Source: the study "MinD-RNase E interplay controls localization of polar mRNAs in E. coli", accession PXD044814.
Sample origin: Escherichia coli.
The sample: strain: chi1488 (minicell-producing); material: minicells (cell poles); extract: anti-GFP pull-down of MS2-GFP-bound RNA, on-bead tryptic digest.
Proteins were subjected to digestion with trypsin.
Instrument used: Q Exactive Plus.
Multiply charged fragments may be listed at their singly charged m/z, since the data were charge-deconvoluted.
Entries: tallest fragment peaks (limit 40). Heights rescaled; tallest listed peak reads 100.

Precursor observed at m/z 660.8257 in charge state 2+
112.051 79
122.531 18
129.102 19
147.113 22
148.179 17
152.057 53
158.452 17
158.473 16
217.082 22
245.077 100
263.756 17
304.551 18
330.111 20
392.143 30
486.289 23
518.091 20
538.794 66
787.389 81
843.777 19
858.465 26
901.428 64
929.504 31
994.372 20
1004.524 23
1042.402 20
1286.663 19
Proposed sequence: DEFAESRPLEK
Confidence in the match: 0.99
PTMs: none; Elemental formula: C57H89N15O21; Calculated mass: 1319.6357 Da; Mass error: +0.8 ppm; Intensity explained: 40%; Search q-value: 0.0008; From protein: Probable acrylyl-CoA reductase AcuI (acuI, P26646); Protein positions: 199-209; Organism: Escherichia coli; Precursor neutral mass: 1319.637 Da; Stretches of unproven order: D1-E2, E5-R7, P8-E10
Peak identities:
b2: 245.077
y9^2: 538.794
y8: 929.504
b3: 392.143
y7: 858.465
y4: 486.289
y1: 147.113
a2: 217.082
y1-H2O: 129.102